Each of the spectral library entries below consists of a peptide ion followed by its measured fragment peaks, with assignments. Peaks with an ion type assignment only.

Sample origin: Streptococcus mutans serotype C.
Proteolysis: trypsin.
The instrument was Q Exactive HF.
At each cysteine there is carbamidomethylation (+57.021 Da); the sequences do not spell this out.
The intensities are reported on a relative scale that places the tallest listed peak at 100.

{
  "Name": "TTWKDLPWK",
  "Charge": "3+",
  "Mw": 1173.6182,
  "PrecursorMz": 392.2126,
  "peakList": {"86.10": [100.0, "imm L/I"], "130.09": [75.8, "y1-NH3+"], "129.10": [66.8, "y1-H2O+"], "84.08": [66.7, "imm K-NH3"], "159.09": [60.0, "imm W"], "430.25": [58.9, "y3+"], "284.14": [34.7, "int. PW"], "147.11": [33.4, "y1+"], "175.11": [33.3, "a2+"], "786.45": [30.1, "y6+"], "333.19": [28.0, "y2+"], "256.14": [26.6, "int. PW-CO"], "658.36": [26.3, "y5+"], "260.14": [23.6, "int. TW-CO"], "543.33": [18.3, "y4+"], "203.10": [16.5, "b2+"], "215.63": [6.3, "y3++"], "288.14": [6.2, "int. TW"], "632.30": [6.0, "b5+"], "244.13": [4.2, "int. KD"], "315.18": [3.8, "y2-H2O+"], "486.77": [3.5, "y7++"], "185.09": [3.4, "b2-H2O+"]}
}
Probability correct: 99%

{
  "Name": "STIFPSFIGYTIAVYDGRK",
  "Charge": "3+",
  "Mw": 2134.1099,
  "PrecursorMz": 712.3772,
  "peakList": {"284.16": [100.0, "b3-H2O+"], "1242.64": [86.8, "y11+"], "314.15": [52.8, "int. FPS-H2O"], "1022.56": [51.0, "y9+"], "808.43": [46.1, "y7+"], "360.24": [45.1, "y3+"], "332.16": [41.2, "int. FPS"], "638.32": [34.7, "y5+"], "737.40": [27.0, "y6+"], "921.51": [23.5, "y8+"], "1356.73": [23.5, "y12+ M+1"], "1355.72": [21.8, "y12+"], "302.17": [21.3, "b3+"], "1185.62": [20.5, "y10+"], "189.09": [19.8, "b2+"], "171.08": [19.2, "b2-H2O+"], "843.95": [18.5, "y15++"], "445.24": [17.6, "int. IFPS"], "233.16": [17.3, "int. IF-CO"], "1589.82": [16.2, "y14+"], "185.09": [15.3, "int. PS"], "167.08": [8.5, "int. PS-H2O"], "157.10": [6.8, "int. PS-CO"], "665.33": [6.7, "int. PSFIGY"], "1224.64": [6.3, "y11-H2O+"], "161.09": [5.5, "a2+"], "261.16": [5.4, "int. IF"], "215.14": [5.4, "int. TI"], "475.26": [5.2, "y4+"]}
}
Probability correct: 99%

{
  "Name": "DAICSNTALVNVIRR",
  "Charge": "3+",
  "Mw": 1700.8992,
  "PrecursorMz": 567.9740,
  "peakList": {"701.88": [100.0, "y12++"], "621.87": [39.6, "y11++"], "159.08": [22.6, "a2+"], "758.42": [21.9, "y13++"], "187.07": [17.1, "b2+"], "175.12": [16.9, "y1+"], "693.37": [10.6, "y12-NH3++"], "578.35": [7.7, "y10++"], "739.46": [7.0, "y6-NH3+"], "133.04": [5.7, "imm C(cam)"], "640.39": [5.3, "y5-NH3+"], "852.53": [5.3, "y7-NH3+"], "300.15": [5.0, "b3+"], "692.88": [4.5, "y12-H2O++"], "521.33": [4.5, "y9++"], "923.58": [4.0, "y8-NH3+"], "272.16": [3.3, "a3+"], "657.41": [3.2, "y5+"]}
}
Probability correct: 99%